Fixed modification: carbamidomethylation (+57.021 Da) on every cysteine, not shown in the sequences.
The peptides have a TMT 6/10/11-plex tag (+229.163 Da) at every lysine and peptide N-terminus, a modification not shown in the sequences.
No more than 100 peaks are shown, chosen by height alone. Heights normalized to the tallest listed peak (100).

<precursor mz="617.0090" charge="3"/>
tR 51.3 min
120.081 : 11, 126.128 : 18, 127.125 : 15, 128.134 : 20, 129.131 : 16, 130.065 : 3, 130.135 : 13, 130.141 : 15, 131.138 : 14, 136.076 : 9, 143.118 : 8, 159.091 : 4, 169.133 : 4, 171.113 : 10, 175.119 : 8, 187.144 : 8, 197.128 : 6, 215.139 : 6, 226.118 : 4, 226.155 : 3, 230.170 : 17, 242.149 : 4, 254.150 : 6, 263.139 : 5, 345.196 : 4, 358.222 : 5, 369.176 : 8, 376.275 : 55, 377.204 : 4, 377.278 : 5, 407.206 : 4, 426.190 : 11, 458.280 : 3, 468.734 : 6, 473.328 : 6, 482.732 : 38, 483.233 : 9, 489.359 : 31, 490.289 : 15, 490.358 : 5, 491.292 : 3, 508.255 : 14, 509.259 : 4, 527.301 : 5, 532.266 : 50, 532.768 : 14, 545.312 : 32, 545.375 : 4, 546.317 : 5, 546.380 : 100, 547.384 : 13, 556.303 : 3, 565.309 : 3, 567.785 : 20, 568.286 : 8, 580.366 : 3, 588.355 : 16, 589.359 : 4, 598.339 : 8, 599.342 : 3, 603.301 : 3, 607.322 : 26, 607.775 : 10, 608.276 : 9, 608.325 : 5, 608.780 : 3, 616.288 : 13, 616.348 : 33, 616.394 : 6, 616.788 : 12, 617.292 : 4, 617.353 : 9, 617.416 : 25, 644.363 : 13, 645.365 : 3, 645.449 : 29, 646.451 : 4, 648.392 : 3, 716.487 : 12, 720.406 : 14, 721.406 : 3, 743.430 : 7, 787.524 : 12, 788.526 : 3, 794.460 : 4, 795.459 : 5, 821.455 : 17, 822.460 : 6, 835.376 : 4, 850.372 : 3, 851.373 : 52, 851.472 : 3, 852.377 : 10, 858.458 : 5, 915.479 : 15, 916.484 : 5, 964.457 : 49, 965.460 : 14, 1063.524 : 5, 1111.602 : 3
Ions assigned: reporter ion at 126.128; reporter ion at 127.125; reporter ion at 128.134; reporter ion at 129.131; reporter ion at 130.135; reporter ion at 130.141; reporter ion at 131.138; y1 at 175.119; whole tag at 230.170; b1 at 377.204; y3 at 407.206; b2 at 490.289; b2 13C at 491.292; y4 at 508.255; y4 13C at 509.259; b4-CH4SO at 580.366; y5 at 607.322; y5 13C at 608.325; b4 at 644.363; b4 13C at 645.365; y6 at 720.406; y6 13C at 721.406; b5 at 743.430; b6-CH4SO at 794.460; y7 at 821.455; y7 13C at 822.460; b6 at 858.458; b7 at 915.479; b7 13C at 916.484; b9-H2O at 1111.602
Peptide call: M(+15.99)LPGVDGLTIVTTMR
Confidence in the match: 99%
Not ruled out: none
PTMs: oxidation on M1
Elemental formula: C77[13C]4H142N19[15N]O24S2
Theoretical neutral mass: 1848.0052 Da
Share of listed intensity explained: 26%
Protein match: DNA-binding response regulator (DQK91_11650, A0A6P1ZIN5)
Position in protein: 53-67
Species: Oceanidesulfovibrio marinus
Order not shown by the fragments: P3-G4, T13-M14

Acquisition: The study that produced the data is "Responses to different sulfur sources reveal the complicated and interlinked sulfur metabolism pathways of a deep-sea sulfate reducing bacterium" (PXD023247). The sample originates from Oceanidesulfovibrio marinus. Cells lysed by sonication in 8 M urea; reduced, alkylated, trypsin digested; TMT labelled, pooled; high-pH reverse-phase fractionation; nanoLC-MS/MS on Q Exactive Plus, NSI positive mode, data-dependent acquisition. Recorded for this sample: run type: fraction series; strain: CS1; material: cells. Digestion protease: trypsin. Note that the data were acquired on Q Exactive Plus with HCD fragmentation.